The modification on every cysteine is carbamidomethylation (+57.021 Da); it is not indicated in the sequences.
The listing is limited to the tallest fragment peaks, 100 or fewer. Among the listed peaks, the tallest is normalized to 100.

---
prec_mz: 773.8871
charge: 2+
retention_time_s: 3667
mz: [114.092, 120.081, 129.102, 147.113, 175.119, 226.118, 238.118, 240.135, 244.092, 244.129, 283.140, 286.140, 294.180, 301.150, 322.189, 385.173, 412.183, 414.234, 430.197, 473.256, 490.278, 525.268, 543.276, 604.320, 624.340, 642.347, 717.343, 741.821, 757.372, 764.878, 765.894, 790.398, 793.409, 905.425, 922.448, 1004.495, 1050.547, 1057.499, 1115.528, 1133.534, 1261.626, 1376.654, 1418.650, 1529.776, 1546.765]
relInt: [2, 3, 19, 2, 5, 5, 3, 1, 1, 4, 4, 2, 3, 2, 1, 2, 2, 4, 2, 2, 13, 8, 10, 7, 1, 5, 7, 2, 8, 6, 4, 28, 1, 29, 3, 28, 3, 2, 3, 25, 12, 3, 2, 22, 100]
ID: IGDKEVDWNPAFR
Match probability: 0.99
Mods: none | Formula: C70H103N19O21 | Precursor mass error: +1.3 ppm | Explained intensity: 80% | Bond coverage: 11 of 12 | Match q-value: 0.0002 | Neutral mass: 1545.760 Da
Peak labels: imm(F) = 120.081, y1 = 175.119, int(DK) = 244.129, int(NPA) = 283.140, b3 = 286.140, int(GDK) = 301.150, y2 = 322.189, b4 = 414.234, y4 = 490.278, b5-H2O = 525.268, b5 = 543.276, y5 = 604.320, b6-H2O = 624.340, b6 = 642.347, y12²⁺ = 717.343, b7 = 757.372, precursor-H2O²⁺ = 764.878, y6 = 790.398, y7 = 905.425, y8 = 1004.495, b9 = 1057.499, y9-H2O = 1115.528, y9 = 1133.534, y10 = 1261.626, y11 = 1376.654, precursor = 1546.765

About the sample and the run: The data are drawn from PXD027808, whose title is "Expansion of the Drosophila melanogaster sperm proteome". Species: Drosophila melanogaster. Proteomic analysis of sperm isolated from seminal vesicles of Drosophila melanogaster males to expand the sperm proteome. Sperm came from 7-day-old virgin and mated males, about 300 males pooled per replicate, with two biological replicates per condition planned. Digestion: trypsin. Spectra from Q Exactive.